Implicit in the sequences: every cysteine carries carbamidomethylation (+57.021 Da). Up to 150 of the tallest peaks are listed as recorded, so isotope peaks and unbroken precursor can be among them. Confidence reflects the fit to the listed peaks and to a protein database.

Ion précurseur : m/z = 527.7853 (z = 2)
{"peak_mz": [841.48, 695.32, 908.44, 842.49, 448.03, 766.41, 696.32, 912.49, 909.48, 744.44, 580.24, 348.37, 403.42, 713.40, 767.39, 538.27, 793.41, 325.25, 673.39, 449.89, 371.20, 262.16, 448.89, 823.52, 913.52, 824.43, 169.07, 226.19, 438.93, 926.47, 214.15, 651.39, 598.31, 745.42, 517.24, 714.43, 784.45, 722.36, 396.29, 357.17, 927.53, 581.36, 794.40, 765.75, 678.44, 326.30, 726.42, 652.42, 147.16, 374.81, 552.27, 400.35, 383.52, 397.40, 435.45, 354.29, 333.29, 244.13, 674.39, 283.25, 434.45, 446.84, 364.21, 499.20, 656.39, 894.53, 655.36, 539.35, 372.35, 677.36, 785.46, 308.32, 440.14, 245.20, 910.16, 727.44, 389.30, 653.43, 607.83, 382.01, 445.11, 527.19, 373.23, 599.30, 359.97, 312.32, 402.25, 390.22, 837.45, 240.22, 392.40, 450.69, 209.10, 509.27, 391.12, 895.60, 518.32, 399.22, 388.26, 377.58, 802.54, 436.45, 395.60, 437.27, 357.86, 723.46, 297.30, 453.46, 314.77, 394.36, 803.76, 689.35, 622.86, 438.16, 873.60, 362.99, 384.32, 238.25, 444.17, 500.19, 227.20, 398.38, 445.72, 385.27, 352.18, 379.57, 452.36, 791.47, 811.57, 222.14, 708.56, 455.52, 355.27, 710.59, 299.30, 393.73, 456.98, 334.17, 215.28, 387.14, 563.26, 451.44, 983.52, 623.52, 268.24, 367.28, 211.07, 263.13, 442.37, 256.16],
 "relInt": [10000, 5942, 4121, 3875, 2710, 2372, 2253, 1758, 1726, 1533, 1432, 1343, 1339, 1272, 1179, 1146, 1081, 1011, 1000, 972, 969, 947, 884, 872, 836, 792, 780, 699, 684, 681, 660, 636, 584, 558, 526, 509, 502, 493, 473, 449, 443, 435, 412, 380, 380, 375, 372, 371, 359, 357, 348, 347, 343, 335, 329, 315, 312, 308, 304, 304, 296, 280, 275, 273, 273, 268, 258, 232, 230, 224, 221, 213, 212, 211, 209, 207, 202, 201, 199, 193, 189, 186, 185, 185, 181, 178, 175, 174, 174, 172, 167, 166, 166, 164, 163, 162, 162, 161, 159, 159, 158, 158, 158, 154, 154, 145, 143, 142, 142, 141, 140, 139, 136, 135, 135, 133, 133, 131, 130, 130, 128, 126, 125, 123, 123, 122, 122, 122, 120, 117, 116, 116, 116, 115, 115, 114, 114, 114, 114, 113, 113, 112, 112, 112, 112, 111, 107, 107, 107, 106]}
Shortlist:
1. AAAPARPSADK: 99%
Chemical formula: C44H75N15O15
Error: -0.6 ppm
Matched intensity: 43%
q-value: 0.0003
Measured neutral mass: 1053.556 Da
Annotated peaks:
147.16,y1
214.15,b3
244.13,y2-H2O
262.16,y2
283.25,a4
333.29,y3
364.21,b5-H2O
499.20,y5-H2O
517.24,y5
518.32,y5 13C
538.27,b6
539.35,b6 13C
655.36,y6-H2O
656.39,y6-NH3
673.39,y6
674.39,y6 13C
722.36,b8
723.46,b8 13C
726.42,y7-H2O
744.44,y7
745.42,y7 13C
793.41,b9
794.40,b9 13C
823.52,y8-H2O
841.48,y8
842.49,y8 13C
894.53,y9-H2O
895.60,y9-H2O 13C
908.44,b10
909.48,b10 13C
912.49,y9
913.52,y9 13C

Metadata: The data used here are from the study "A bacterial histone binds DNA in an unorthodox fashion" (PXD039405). Conditions of this sample: organism: Bdellovibrio bacteriovorus; material: cells; extract: sucrose gradient top fraction (soluble cytosolic proteins); method: LTQ Orbitrap Velos, CID, 120 min stepped gradient. The digest was prepared with trypsin. Method used for fragmentation: CID. MS2 resolution: low (0.5 m/z tolerance).